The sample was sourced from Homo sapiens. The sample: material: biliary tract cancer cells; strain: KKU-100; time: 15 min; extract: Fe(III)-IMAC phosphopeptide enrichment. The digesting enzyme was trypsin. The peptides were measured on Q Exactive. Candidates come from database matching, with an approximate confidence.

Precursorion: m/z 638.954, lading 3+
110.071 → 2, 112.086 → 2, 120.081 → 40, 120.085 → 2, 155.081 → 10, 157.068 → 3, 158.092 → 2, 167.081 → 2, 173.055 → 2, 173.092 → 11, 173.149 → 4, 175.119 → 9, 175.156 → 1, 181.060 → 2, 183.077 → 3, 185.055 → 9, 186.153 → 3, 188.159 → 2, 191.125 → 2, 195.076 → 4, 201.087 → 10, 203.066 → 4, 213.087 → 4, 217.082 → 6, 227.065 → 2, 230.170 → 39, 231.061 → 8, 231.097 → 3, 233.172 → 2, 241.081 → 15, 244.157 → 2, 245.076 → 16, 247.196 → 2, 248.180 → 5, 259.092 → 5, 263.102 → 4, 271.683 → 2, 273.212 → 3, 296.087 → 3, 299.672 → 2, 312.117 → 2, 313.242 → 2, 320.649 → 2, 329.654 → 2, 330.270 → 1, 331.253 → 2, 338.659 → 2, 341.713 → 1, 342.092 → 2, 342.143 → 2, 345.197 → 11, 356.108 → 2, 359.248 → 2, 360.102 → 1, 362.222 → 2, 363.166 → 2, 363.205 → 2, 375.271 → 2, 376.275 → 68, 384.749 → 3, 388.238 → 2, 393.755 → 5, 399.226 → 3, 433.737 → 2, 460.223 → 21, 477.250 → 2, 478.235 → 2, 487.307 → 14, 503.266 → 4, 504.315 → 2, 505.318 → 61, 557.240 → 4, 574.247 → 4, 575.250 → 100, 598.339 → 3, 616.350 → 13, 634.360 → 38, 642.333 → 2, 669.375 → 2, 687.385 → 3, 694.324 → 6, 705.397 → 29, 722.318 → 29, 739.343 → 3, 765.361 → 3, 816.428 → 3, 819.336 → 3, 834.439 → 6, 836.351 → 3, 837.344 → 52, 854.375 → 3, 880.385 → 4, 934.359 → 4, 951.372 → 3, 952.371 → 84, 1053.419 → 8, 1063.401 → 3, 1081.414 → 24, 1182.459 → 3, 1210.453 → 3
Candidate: (tmt)-DDDFDDEEAEEK(tmt) - 99%
Formula: C74[13C]8H121N15[15N]2O35 | Matched intensity: 82% | Cleavages seen: 11 of 11 | Measured neutral mass: 1913.840 Da | Cleavage: one end was not made by the enzyme
Peak assignments:
120.081 → Imm-F
173.092 → int(EA-CO)
183.077 → int(EA-H2O)
201.087 → int(EA)
203.066 → int(DD-CO)
217.082 → int(DE-CO)
227.065 → int(DE-H2O)
230.170 → intact tag
231.061 → int(DD)
231.097 → int(EE-CO)
241.081 → int(EE-H2O)
244.157 → y2-H2O^2+
245.076 → int(DE)
259.092 → int(EE)
263.102 → int(DF)
342.092 → int(DDE-H2O)
345.197 → b1
359.248 → y1-NH3
360.102 → int(DDE)
376.275 → y1
460.223 → b2
487.307 → y2-H2O
505.318 → y2
557.240 → b3-H2O
575.250 → b3
616.350 → y3-H2O
634.360 → y3
687.385 → y4-H2O
694.324 → a4
705.397 → y4
722.318 → b4
816.428 → y5-H2O
819.336 → b5-H2O
834.439 → y5
837.344 → b5
934.359 → b6-H2O
952.371 → b6
1053.419 → a7
1063.401 → b7-H2O
1081.414 → b7
1182.459 → a8
1210.453 → b8